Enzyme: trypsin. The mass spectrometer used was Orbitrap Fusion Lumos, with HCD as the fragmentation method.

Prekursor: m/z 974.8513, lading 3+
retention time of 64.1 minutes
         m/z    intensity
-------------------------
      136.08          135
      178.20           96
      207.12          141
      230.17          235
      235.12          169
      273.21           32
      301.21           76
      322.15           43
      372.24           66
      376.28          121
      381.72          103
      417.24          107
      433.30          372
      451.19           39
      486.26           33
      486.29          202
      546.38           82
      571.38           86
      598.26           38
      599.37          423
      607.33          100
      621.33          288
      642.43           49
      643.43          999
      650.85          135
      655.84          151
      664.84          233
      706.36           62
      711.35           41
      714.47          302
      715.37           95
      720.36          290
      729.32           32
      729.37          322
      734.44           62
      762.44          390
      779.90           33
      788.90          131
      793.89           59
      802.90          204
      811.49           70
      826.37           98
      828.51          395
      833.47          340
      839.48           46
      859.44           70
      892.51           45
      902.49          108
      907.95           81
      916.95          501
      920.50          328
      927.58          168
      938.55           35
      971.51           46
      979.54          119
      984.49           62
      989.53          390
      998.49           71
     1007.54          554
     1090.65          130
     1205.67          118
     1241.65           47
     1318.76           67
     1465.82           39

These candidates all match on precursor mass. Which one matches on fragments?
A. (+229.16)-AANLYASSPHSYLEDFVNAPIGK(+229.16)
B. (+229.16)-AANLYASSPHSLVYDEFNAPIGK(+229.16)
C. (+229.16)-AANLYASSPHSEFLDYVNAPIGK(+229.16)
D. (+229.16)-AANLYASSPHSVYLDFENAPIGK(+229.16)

C.

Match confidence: 0.99
Peak labels: {"imm. Y": 136.08, "internal PH-CO": 207.12, "intact tag": 230.17, "internal PH": 235.12, "a1+": 273.21, "b1+": 301.21, "internal SPH": 322.15, "b2+": 372.24, "y1+": 376.28, "y2+": 433.30, "internal PHSE": 451.19, "b3+": 486.29, "y3+": 546.38, "a4+": 571.38, "internal PHSEF": 598.26, "b4+": 599.37, "b10++": 621.33, "y4+": 643.43, "b11-H2O++": 655.84, "b11++": 664.84, "internal PHSEFL": 711.35, "y5+": 714.47, "b12-H2O++": 720.36, "b12++": 729.37, "a5+": 734.44, "b5+": 762.44, "b13-H2O++": 793.89, "b13++": 802.90, "y6-NH3+": 811.49, "y6+": 828.51, "b6+": 833.47, "b14++": 859.44, "a7+": 892.51, "b7-H2O+": 902.49, "b15-H2O++": 907.95, "b15++": 916.95, "b7+": 920.50, "y7+": 927.58, "a8+": 979.54, "b8-H2O+": 989.53, "b16++": 998.49, "b8+": 1007.54, "y8+": 1090.65, "y9+": 1205.67, "b10+": 1241.65, "y10+": 1318.76, "y11+": 1465.82}